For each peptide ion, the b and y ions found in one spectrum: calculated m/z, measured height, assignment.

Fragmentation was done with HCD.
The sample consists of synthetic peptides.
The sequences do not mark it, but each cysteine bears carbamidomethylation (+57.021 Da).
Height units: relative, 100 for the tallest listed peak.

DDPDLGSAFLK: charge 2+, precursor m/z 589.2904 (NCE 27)
BEGIN PEAKS
(147.113 m/z, 3) y1
(231.061 m/z, 6) b2
(260.197 m/z, 2) y2
(328.114 m/z, 1) b3
(368.224 m/z, 1) y7^2
(407.265 m/z, 1) y3
(443.141 m/z, 3) b4
(474.263 m/z, 100) y9^2
(478.302 m/z, 1) y4
(531.777 m/z, 1) y10^2
(556.225 m/z, 3) b5
(565.334 m/z, 2) y5
(613.246 m/z, 1) b6
(622.356 m/z, 17) y6
(700.278 m/z, 1) b7
(735.440 m/z, 8) y7
(771.316 m/z, 1) b8
(850.467 m/z, 7) y8
(918.384 m/z, 1) b9
(947.520 m/z, 8) y9
(1031.468 m/z, 1) b10
END PEAKS

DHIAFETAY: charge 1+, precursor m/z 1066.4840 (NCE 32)
BEGIN PEAKS
(182.081 m/z, 1) y1
(253.093 m/z, 100) b2
(354.166 m/z, 1) y3
(366.177 m/z, 67) b3
(437.214 m/z, 43) b4
(584.283 m/z, 14) b5
(713.325 m/z, 10) b6
(814.373 m/z, 3) b7
(885.410 m/z, 2) b8
(951.457 m/z, 1) y8
END PEAKS

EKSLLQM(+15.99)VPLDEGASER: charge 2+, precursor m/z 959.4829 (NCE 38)
BEGIN PEAKS
(175.119 m/z, 16) y1
(258.145 m/z, 13) b2
(304.162 m/z, 2) y2
(345.177 m/z, 14) b3
(391.194 m/z, 5) y3
(458.261 m/z, 2) b4
(462.231 m/z, 1) y4
(519.252 m/z, 17) y5
(648.295 m/z, 54) y6
(763.322 m/z, 9) y7
(876.406 m/z, 3) y8
(973.458 m/z, 100) y9
(1072.527 m/z, 23) y10
(1219.562 m/z, 8) y11
(1347.621 m/z, 6) y12
END PEAKS

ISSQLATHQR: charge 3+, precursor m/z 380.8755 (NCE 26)
BEGIN PEAKS
(175.119 m/z, 19) y1
(201.123 m/z, 13) b2
(271.146 m/z, 6) y4^2
(303.178 m/z, 15) y2
(306.664 m/z, 5) y5^2
(363.206 m/z, 18) y6^2
(416.214 m/z, 6) b4
(427.236 m/z, 16) y7^2
(440.236 m/z, 32) y3
(470.752 m/z, 48) y8^2
(514.268 m/z, 100) y9^2
(541.284 m/z, 59) y4
(612.321 m/z, 100) y5
(725.405 m/z, 81) y6
(853.464 m/z, 5) y7
END PEAKS

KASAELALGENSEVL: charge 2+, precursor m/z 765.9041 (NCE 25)
BEGIN PEAKS
(132.102 m/z, 8) y1
(200.139 m/z, 8) b2
(231.170 m/z, 69) y2
(287.171 m/z, 7) b3
(487.251 m/z, 18) b5
(542.785 m/z, 19) b11^2
(586.301 m/z, 49) b12^2
(600.335 m/z, 37) b6
(650.823 m/z, 75) b13^2
(671.372 m/z, 45) b7
(747.352 m/z, 19) y7
(784.456 m/z, 100) b8
(841.478 m/z, 11) b9
(860.436 m/z, 13) y8
(931.473 m/z, 6) y9
(970.520 m/z, 25) b10
(1084.563 m/z, 21) b11
(1171.595 m/z, 8) b12
(1300.638 m/z, 61) b13
END PEAKS

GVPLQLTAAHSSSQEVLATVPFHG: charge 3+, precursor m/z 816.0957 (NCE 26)
BEGIN PEAKS
(213.098 m/z, 20) y2
(254.150 m/z, 8) b3
(457.219 m/z, 100) y4
(556.288 m/z, 27) y5
(608.377 m/z, 9) b6
(657.336 m/z, 50) y6
(728.373 m/z, 76) y7
(753.881 m/z, 32) b15^2
(803.415 m/z, 14) b16^2
(841.457 m/z, 65) y8
(859.957 m/z, 11) b17^2
(869.431 m/z, 8) y17^2
(919.955 m/z, 25) y18^2
(940.525 m/z, 16) y9
(976.497 m/z, 27) y19^2
(1040.526 m/z, 21) y20^2
(1069.568 m/z, 13) y10
(1097.069 m/z, 11) y21^2
(1145.595 m/z, 38) y22^2
END PEAKS

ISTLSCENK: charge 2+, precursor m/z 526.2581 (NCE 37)
BEGIN PEAKS
(147.113 m/z, 8) y1
(201.123 m/z, 29) b2
(261.156 m/z, 44) y2
(302.171 m/z, 7) b3
(319.134 m/z, 1) y5^2
(375.676 m/z, 2) y6^2
(390.198 m/z, 17) y3
(550.229 m/z, 33) y4
(637.261 m/z, 100) y5
(750.345 m/z, 37) y6
(791.360 m/z, 1) b7
(851.393 m/z, 41) y7
(938.425 m/z, 56) y8
END PEAKS

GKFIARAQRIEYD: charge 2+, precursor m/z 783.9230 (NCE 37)
BEGIN PEAKS
(134.045 m/z, 11) y1
(186.124 m/z, 81) b2
(297.108 m/z, 36) y2
(333.192 m/z, 50) b3
(446.276 m/z, 12) b4
(514.809 m/z, 57) b9^2
(635.873 m/z, 100) b11^2
(717.404 m/z, 24) b12^2
(823.394 m/z, 17) y6
(872.510 m/z, 19) b8
(894.432 m/z, 38) y7
END PEAKS